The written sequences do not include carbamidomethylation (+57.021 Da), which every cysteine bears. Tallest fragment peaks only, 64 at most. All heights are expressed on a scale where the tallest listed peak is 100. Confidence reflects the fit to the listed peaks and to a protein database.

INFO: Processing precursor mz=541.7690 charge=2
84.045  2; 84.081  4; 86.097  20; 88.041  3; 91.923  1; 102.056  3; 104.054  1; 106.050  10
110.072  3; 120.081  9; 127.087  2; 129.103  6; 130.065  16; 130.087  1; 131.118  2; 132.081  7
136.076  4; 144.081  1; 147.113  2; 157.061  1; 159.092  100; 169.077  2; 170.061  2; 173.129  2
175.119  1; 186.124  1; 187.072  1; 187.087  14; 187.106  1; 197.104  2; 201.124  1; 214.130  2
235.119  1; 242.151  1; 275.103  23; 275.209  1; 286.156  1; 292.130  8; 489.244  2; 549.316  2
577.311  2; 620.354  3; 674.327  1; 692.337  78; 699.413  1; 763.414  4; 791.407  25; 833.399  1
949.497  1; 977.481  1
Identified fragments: 106.05 is y1, 292.13 is y2, 214.13 is b2, 577.31 is b5, 692.34 is b6, 791.41 is b7, 977.48 is b8, 489.24 is b8^2, 88.04 is y1-H2O, 197.10 is b2-NH3, 674.33 is b6-H2O, 549.32 is a5, 763.41 is a7, 949.50 is a8, 173.13 is internal SL-CO, 201.12 is internal SL, 286.16 is internal VW, 86.10 is imm L/I, 136.08 is imm Y, 159.09 is imm W
Hits: {"GRYSLDVWS": 0.99}
Elemental formula: C49H71N13O15; Precursor mass error: +3.9 ppm; Share of listed intensity explained: 70%; Bond coverage: 5 of 8; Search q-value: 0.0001; Source protein: NADPH--cytochrome P450 reductase (Por, P37040); Protein positions: 670-678; Observed mass: 1081.523 Da; Order not shown by the fragments: G1-R2, Y3-L5

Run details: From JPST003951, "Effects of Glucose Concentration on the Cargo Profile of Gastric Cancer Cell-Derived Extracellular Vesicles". Origin (species): Mus musculus. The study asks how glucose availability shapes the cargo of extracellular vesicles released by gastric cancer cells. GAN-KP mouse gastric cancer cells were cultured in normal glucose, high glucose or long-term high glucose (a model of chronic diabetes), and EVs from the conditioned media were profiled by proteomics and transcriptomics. Conditions of this sample: strain: GAN-KP gastric cancer cells; material: extracellular vesicles from conditioned medium. The digesting enzyme was trypsin. For these measurements the instrument was Q Exactive.